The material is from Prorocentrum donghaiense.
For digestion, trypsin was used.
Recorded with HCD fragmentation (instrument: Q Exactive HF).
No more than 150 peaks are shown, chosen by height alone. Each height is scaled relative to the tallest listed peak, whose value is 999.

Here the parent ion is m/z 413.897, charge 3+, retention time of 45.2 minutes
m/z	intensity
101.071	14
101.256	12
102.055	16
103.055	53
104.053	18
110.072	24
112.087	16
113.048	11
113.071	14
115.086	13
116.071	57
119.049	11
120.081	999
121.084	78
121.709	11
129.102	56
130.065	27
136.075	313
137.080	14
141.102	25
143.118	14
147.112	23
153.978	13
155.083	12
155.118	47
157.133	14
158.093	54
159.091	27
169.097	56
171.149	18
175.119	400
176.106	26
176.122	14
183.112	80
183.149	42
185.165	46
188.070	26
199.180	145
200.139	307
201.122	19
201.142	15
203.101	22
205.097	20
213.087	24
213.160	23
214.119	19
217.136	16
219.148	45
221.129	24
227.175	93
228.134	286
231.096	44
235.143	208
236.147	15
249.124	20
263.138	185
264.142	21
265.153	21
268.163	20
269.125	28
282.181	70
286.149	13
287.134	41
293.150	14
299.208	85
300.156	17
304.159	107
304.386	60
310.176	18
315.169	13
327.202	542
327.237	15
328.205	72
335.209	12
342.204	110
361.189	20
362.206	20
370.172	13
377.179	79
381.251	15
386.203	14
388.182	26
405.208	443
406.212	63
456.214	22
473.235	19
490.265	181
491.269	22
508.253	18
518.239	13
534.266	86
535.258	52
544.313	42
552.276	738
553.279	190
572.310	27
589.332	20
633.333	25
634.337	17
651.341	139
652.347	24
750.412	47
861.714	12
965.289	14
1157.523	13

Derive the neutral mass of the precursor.
1238.669 Da, from (m/z − 1.00728) × 3.

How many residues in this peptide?
The peptide is 10 residues long.

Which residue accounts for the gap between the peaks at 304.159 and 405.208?
The step is 101.049; threonine (T) has residue mass 101.048 and matches it.

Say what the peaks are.
120.08,imm(F)
552.28,y4
327.20,b3
405.21,y3
175.12,y1
136.08,imm(Y)
200.14,a2
228.13,b2
235.14,int(VY-CO)
553.28,y4 M+1
263.14,int(VY)
490.27,b4
651.34,y5
304.16,y2
534.27,y4-H2O
299.21,a3
121.08,imm(F) M+1
328.21,b3 M+1
406.21,y3 M+1
158.09,y1-NH3
750.41,y6
185.17,int(LV-CO)
231.10,int(TE)
287.13,y2-NH3
572.31,b5-NH3
388.18,y3-NH3
633.33,y5-H2O
213.09,int(TE-H2O)
221.13,int(FT-CO)
652.35,y5 M+1
213.16,int(LV)
203.10,int(TE-CO)
491.27,b4 M+1
264.14,int(VY) M+1
249.12,int(FT)
362.21,int(VYV)
589.33,b5
473.24,b4-NH3
310.18,b3-NH3
634.34,y5-H2O M+1
112.09,imm(R-NH3)
102.06,imm(E)
201.14,a2 M+1
236.15,int(VY-CO) M+1
137.08,imm(Y) M+1
176.12,y1 M+1
286.15,y2-H2O

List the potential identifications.
  NLVYVVFTER	very high, 99%